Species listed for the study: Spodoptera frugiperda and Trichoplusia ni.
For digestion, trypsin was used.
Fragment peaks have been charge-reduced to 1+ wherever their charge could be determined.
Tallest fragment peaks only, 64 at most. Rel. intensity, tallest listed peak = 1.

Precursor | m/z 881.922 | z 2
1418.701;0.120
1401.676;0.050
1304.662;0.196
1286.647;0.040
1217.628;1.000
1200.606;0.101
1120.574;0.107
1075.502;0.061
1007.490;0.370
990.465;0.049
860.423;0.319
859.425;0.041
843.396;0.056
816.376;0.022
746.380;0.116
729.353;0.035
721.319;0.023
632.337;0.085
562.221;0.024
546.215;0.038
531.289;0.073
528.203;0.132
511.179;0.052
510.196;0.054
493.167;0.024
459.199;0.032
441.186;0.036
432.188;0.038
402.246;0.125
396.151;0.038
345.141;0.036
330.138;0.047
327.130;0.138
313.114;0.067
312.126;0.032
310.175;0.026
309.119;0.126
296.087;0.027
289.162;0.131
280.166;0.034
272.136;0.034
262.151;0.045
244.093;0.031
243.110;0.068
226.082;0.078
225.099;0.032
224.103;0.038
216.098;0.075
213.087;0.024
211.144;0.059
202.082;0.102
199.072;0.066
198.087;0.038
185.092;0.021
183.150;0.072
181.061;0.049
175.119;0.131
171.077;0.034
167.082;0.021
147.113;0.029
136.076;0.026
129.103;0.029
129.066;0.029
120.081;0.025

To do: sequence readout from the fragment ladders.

The neutral mass calculated from the precursor m/z 881.922 and charge 2+ is 1761.829 Da.

y series, C-terminal end first, starting from the mass of water plus a proton (19.018):
y1 175.119: +156.101 = R
y2 289.162: +114.043 = N
y3 402.246: +113.084 = L/I
y4 531.289: +129.043 = E
y5 632.337: +101.048 = T
y6 746.380: +114.043 = N
y7 860.423: +114.043 = N
y8 1007.490: +147.067 = F
y9 1120.574: +113.084 = L/I
y10 1217.628: +97.054 = P
y11 1304.662: +87.034 = S
y12 1418.701: +114.039 = N
What is left from the last y ion to MH+: 344.14 = a gap, left open

b series (read from the N-terminus; start 1.007, a proton):
b(n) 345.141: +344.134 = a gap, left open
b(n) 546.215: +201.074 = a gap that fits N + S (order open)

Partial sequence: [gap 344.134]NSPLFNNTELNR. Each L may be isoleucine.

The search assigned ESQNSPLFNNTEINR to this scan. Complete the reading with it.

ESQ weighs 344.133, for the gap of 344.134.
Calculated mass 1761.828 Da; observed 1761.829 Da.

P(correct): 0.99
Fragment ions:
- y10, 1217.63
- y8, 1007.49
- y7, 860.42
- y11, 1304.66
- b3-H2O, 327.13
- b5-H2O, 528.20
- y2, 289.16
- y1, 175.12
- y3, 402.25
- y12, 1418.70
- y6, 746.38
- y9, 1120.57
- internal-NS, 202.08
- y10-NH3, 1200.61
- y5, 632.34
- internal-SQ, 216.10
- y4, 531.29
- internal-PL-CO, 183.15
- internal-QN, 243.11
- b2-H2O, 199.07
- internal-PL, 211.14
- y7-NH3, 843.40
- y12-NH3, 1401.68
- y8-NH3, 990.47
- y11-H2O, 1286.65
- internal-SQ-H2O, 198.09
- b5, 546.22
- b3, 345.14
- y6-NH3, 729.35
- y2-NH3, 272.14
- imm(F), 120.08
- internal-SP, 185.09
- internal-SP-H2O, 167.08